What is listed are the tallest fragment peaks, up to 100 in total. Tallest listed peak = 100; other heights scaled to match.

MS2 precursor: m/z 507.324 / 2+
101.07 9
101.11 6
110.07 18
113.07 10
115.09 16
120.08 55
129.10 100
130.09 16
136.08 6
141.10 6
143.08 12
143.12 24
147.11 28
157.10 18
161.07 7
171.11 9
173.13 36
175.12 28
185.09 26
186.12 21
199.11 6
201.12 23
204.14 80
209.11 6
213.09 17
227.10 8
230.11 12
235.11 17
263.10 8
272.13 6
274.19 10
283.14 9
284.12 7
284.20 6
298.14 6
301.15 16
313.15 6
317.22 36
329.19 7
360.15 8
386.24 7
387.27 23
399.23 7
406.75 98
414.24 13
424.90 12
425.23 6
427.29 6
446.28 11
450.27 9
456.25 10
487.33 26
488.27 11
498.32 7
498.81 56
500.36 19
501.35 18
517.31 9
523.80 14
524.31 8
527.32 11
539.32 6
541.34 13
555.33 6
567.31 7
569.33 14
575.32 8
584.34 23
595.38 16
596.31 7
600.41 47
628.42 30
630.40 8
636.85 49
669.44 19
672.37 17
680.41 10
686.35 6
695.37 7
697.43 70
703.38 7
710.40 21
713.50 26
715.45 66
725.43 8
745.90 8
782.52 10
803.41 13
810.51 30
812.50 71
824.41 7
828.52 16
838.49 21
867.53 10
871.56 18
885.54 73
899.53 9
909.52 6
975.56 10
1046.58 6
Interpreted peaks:
  147.11 y1 +K
  204.14 y2 +G
  317.22 y3 +I
  487.33 y5 +GI
  600.41 y6 +L
  713.50 y7 +I
  828.52 y8 +D
  885.54 y9 +G
  186.12 b2 +KG
  301.15 b3 +D
  414.24 b4 +I
  527.32 b5 +L
  584.34 b6 +G
  697.43 b7 +I
  810.51 b8 +I
  867.53 b9 +G
  129.10 y1-H2O
  130.09 y1-NH3
  283.14 b3-H2O
  284.12 b3-NH3
  567.31 b6-NH3
  680.41 b7-NH3
  101.11 a1
  386.24 a4
  669.44 a7
  498.32 p-H2O(2+)
  498.81 p-NH3(2+)
  284.20 internal-ILG
  399.23 internal-GDIL
Best match: KGDILGIIGK - near certain
Share of listed intensity explained: 41%
Bonds covered: 9 of 9
Source protein: ATP/GTP-binding site motif A (P-loop):ABC transporter:AAA ATPase (MMP1630, Q6LWS6)
Organism: Methanococcus maripaludis
Neutral mass: 1012.633 Da
Order not shown by the fragments: none
Looks chimeric with: GLTQVVFSPDFAPEAHKDAHIVR (5+, m/z 507.67): b2 171.11, y1 175.12, y2 274.19, y3 387.27, y6 710.40, y7 838.49, y8 975.56, y9 1046.58

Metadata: The study covers Nitratidesulfovibrio vulgaris str. Hildenborough and Methanococcus maripaludis S2. Conditions of this sample: material: whole cells; medium: CCMA medium, anaerobic, 37 °C; time: stationary phase. enzyme=trypsin. Fragmentation: HCD; instrument: Orbitrap Exploris 480.